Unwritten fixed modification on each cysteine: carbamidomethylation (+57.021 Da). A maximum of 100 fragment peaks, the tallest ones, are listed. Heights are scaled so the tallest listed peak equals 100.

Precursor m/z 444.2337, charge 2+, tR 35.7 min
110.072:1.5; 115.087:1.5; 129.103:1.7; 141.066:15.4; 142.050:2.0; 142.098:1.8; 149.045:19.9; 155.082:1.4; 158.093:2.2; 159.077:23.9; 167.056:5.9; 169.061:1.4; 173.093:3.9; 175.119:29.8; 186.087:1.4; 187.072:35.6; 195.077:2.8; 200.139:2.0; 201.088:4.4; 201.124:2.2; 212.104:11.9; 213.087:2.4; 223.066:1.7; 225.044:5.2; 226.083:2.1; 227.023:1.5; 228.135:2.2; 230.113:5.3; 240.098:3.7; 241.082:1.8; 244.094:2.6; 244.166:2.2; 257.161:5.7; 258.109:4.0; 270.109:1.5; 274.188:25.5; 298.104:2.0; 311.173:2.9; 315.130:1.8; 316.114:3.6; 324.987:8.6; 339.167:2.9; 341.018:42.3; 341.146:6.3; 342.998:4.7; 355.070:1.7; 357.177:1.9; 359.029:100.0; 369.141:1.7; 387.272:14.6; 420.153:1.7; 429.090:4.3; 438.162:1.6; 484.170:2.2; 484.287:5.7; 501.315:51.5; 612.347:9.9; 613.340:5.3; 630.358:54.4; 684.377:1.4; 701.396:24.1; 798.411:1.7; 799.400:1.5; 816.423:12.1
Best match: ADAENIVR [99%]
Modifications: none; Elemental formula: C36H62N12O14; Calculated mass: 886.4508 Da; Mass error: +2.3 ppm; Share of listed intensity explained: 56%; Bond coverage: 7 of 7; Protein: Glucokinase regulatory protein (GCKR, Q14397); Species: Homo sapiens; Observed mass: 886.453 Da
Explained peaks: 158.093: y1-17 | 159.077: a2 | 169.061: b2-18 | 173.093: internal AE-28 | 175.119: y1 | 187.072: b2 | 200.139: internal NI-28 | 201.088: internal AE | 226.083: internal EN-18 | 228.135: internal NI | 230.113: a3 | 240.098: b3-18 | 244.094: internal EN | 257.161: y2-17 | 258.109: b3 | 274.188: y2 | 298.104: internal DAE-18 | 315.130: internal AEN | 316.114: internal DAE | 339.167: internal ENI-18 | 357.177: internal ENI | 369.141: b4-18 | 387.272: y3 | 484.170: b5-17 | 484.287: y4-17 | 501.315: y4 | 612.347: y5-18 | 630.358: y5 | 701.396: y6 | 798.411: y7-18 | 799.400: y7-17 | 816.423: y7

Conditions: organism=Homo sapiens. The sample was digested using trypsin. The data were collected using HCD fragmentation.